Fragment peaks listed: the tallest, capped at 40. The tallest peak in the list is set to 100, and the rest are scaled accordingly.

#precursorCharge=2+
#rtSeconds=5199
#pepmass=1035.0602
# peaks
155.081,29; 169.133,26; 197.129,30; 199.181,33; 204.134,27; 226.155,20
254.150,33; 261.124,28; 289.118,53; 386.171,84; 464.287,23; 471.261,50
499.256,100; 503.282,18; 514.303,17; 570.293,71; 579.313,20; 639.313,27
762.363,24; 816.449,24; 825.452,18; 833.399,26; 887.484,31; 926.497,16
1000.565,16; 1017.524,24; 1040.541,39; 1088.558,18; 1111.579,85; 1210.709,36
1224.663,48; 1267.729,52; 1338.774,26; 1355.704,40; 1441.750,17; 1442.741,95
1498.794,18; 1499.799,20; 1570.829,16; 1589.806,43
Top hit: IIGPVFSMIANTFVDAFVK (low); else LIGPVFSMIANTFVDAFVK (low)
Marked peaks for the first candidate: 199.181 a2, 254.150 GPV internal, 464.287 y4, 579.313 y5, 825.452 y7, 926.497 y8, 1040.541 y9, 1111.579 y10, 1224.663 y11, 1355.704 y12, 1442.741 y13, 1589.806 y14

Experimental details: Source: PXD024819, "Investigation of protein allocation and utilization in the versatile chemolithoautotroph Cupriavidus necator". Sample from Cupriavidus necator H16. Recorded for this sample: strain: H16 (DSM 428); genome: GCA_000009285.2; material: whole cells; setting: chemostat steady state; medium: minimal medium, ammonium limitation (fructose carbon source); dilution rate: 0.25 per hour. Cleavage enzyme: trypsin. The peptide ions were fragmented by HCD; the mass spectrometer was Q Exactive HF.